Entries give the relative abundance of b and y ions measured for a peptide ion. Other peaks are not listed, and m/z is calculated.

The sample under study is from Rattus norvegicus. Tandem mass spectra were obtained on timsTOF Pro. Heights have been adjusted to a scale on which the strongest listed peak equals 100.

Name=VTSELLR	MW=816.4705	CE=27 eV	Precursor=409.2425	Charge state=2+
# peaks
718.409|100.0 <y6+>
617.362|50.5 <y5+>
401.287|18.0 <y3+>
530.330|12.4 <y4+>
288.203|6.9 <y2+>

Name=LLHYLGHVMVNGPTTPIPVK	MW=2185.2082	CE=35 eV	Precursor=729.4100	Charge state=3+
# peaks
467.269|100.0 <b8++>
417.735|60.9 <b7++>
532.789|58.7 <b9++>
667.856|56.5 <b12++>
561.830|53.0 <y11++>
834.462|47.4 <b7+>
1023.583|47.4 <y10+>
911.998|41.7 <y17++>
627.350|40.4 <y12++>
512.295|39.1 <y10++>
697.403|38.7 <b6+>
640.382|37.8 <b5+>
654.419|34.8 <y6+>
343.234|31.3 <y3+>
716.382|30.0 <b13++>
852.519|29.1 <y8+>
639.345|27.4 <b11++>
1064.571|22.6 <b9+>
1163.639|22.2 <b10+>
1334.704|20.9 <b12+>
553.371|19.6 <y5+>
1122.652|18.7 <y11+>
364.234|17.8 <b3+>
933.531|17.4 <b8+>
527.298|17.0 <b4+>
980.527|15.2 <y18++>
755.466|13.9 <y7+>
909.540|3.9 <y9+>

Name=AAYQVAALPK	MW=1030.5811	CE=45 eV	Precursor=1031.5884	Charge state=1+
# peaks
889.514|100.0 <y8+>
499.324|94.9 <y5+>
434.203|83.3 <b4+>
788.430|78.2 <b8+>
726.451|60.3 <y7+>
675.346|50.0 <b7+>
604.309|14.1 <b6+>

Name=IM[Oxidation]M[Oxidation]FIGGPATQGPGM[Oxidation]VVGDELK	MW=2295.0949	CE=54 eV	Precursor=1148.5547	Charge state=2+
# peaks
1051.495|100.0 <b10+>
1628.795|81.5 <y17+>
1060.534|70.7 <y10+>
1117.556|62.0 <y11+>
561.288|54.3 <y5+>
906.460|40.2 <y8+>

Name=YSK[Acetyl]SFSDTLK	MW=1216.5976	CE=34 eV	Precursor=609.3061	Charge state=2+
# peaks
797.404|100.0 <y7+>
710.372|80.0 <y6+>
1054.542|58.9 <y9+>
563.304|37.0 <y5+>
421.208|34.4 <b3+>
251.103|31.7 <b2+>
260.197|30.9 <y2+>
361.245|25.3 <y3+>
476.271|23.4 <y4+>
967.509|18.1 <y8+>
958.415|16.2 <b8+>
508.240|10.9 <b4+>

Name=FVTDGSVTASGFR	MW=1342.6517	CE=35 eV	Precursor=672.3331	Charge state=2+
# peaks
638.326|100.0 <y6+>
1097.522|54.3 <y11+>
463.219|53.6 <b4+>
881.448|44.3 <y9+>
466.241|43.6 <y4+>
807.388|31.4 <b8+>
737.394|30.7 <y7+>
537.278|29.3 <y5+>
996.474|27.9 <y10+>
824.426|18.6 <y8+>
1196.591|13.6 <y12+>

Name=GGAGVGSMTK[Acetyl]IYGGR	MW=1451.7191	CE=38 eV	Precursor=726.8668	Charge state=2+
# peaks
452.225|100.0 <y4+>
836.462|71.7 <y7+>
342.177|53.8 <b5+>
565.309|50.5 <y5+>
967.503|47.3 <y8+>
1001.508|45.7 <b11+>
1111.556|45.1 <y10+>
186.087|44.0 <b3+>
399.199|42.4 <b6+>
735.415|40.8 <y6+>
718.319|38.0 <b9+>
888.424|38.0 <b10+>
243.109|33.2 <b4+>
289.162|32.6 <y3+>
486.231|32.6 <b7+>
617.271|31.0 <b8+>
1267.646|31.0 <y12+>
1054.535|30.4 <y9+>
1221.593|30.4 <b13+>

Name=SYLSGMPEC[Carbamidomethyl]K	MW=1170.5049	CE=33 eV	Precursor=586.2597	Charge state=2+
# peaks
808.333|100.0 <y7+>
533.239|98.8 <y4+>
921.417|87.5 <y8+>
721.301|69.1 <y6+>
508.240|24.6 <b5+>
251.103|21.4 <b2+>
451.219|21.4 <b4+>
364.187|18.4 <b3+>
307.143|16.9 <y2+>
639.281|16.6 <b6+>
664.279|12.5 <y5+>
436.186|6.5 <y3+>

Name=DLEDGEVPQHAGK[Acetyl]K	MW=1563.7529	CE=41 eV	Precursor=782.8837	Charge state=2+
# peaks
807.447|100.0 <y7+>
659.252|53.9 <b6+>
758.320|35.0 <b7+>
1092.580|33.1 <y10+>
530.209|31.2 <b5+>
229.118|27.1 <b2+>
358.161|25.4 <b3+>
582.336|23.4 <y5+>
473.188|21.7 <b4+>
317.218|18.8 <y2+>
1120.491|18.6 <b10+>
445.277|17.2 <y4+>
374.240|16.7 <y3+>
906.516|16.7 <y8+>
1207.607|15.7 <y11+>
710.394|14.2 <y6+>
1191.528|11.1 <b11+>
983.432|10.1 <b9+>
1418.655|10.1 <b13+>
1336.649|5.6 <y12+>
1035.558|5.3 <y9+>